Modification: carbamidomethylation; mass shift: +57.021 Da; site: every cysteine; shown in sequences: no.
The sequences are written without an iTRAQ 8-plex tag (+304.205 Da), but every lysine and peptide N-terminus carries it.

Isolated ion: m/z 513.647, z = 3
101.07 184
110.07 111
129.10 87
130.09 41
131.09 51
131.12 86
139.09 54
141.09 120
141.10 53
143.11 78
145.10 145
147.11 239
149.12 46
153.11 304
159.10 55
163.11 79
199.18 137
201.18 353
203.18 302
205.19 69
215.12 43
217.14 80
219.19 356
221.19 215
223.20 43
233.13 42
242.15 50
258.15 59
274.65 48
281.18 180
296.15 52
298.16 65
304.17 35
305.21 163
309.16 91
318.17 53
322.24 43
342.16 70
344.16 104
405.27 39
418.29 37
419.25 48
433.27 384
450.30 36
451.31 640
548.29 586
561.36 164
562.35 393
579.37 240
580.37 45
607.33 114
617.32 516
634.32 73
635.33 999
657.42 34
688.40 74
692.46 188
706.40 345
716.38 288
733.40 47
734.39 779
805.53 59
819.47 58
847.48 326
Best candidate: QN[Deamidated]SVLLQK (near certain, 99%)
Modified residues: deamidation on N2 | Calculated monoisotopic mass: 1537.9289 Da | Bond coverage: 7 of 7 | Measured neutral mass: 1537.919 Da
Marked peaks:
| m/z | ion |
|---|---|
| 451.31 | y1 |
| 579.37 | y2 |
| 692.46 | y3 |
| 805.53 | y4 |
| 433.27 | b1 |
| 548.29 | b2 |
| 635.33 | b3 |
| 734.39 | b4 |
| 847.48 | b5 |
| 561.36 | y2-H2O |
| 562.35 | y2-NH3 |
| 617.32 | b3-H2O |
| 716.38 | b4-H2O |
| 405.27 | a1 |
| 607.33 | a3 |
| 706.40 | a4 |
| 242.15 | int. LQ |
| 101.07 | Q immonium |
| 305.21 | intact tag |

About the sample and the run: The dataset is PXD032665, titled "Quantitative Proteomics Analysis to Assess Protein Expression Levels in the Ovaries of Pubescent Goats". The sample originates from Capra hircus. Sample conditions: strain: Anhui white goat; material: ovary; itraq mix: prepubertal and pubertal ovaries. Peptides were produced with trypsin as the protease. Data were collected on Q Exactive HF.